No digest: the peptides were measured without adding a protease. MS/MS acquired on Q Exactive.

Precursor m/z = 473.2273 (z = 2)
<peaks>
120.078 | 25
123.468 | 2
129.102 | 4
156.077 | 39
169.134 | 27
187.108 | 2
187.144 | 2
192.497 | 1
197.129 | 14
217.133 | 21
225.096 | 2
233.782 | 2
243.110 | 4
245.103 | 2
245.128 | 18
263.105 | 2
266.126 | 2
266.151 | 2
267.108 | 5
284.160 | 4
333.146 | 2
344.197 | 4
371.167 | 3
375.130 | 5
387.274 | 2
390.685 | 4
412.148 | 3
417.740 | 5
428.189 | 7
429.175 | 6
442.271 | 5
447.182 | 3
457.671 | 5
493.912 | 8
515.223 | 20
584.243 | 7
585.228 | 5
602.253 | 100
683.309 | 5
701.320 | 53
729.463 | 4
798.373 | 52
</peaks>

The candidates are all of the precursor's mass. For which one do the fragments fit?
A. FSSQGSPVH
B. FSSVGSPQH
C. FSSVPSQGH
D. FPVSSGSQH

FPVSSGSQH, labeled D. Matching b and y ions: 2 for A, 2 for B, 3 for C and 9 for D.

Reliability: 0.99
Peak annotations: y(1) +H at 156.077 | y(3) +SQ at 371.167 | y(4) +G at 428.189 | y(5) +S at 515.223 | y(6) +S at 602.253 | y(7) +V at 701.320 | y(8) +P at 798.373 | b(2) +FP at 245.128 | b(3) +V at 344.197 | y(2)-H2O at 266.126 | y(2)-NH3 at 267.108 | y(6)-H2O at 584.243 | y(6)-NH3 at 585.228 | y(7)-H2O at 683.309 | y(8)-H2O^2 at 390.685 | a(2) at 217.133 | internal-PV-CO at 169.134 | internal-VS at 187.108 | internal-PV at 197.129 | internal-PVS-H2O at 266.151 | internal-PVS at 284.160